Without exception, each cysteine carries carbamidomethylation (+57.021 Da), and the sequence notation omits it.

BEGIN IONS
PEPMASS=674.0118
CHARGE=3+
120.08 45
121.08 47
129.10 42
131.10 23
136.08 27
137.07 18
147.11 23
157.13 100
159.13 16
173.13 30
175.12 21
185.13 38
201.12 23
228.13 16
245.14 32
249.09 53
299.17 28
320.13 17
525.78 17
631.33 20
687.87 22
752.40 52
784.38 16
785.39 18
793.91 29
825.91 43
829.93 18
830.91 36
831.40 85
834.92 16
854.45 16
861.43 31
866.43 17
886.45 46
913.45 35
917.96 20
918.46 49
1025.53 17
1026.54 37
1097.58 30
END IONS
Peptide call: unknown
Measured neutral mass: 2019.014 Da

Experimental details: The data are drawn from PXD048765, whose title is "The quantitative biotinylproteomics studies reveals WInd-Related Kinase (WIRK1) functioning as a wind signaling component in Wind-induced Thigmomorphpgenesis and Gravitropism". The sample was taken from Arabidopsis thaliana. The sample: material: aerial parts; treatment: wind 4 m/s for 5 min; genotype: MKK1-TurboID transgenic. Instrument = Orbitrap Fusion Lumos.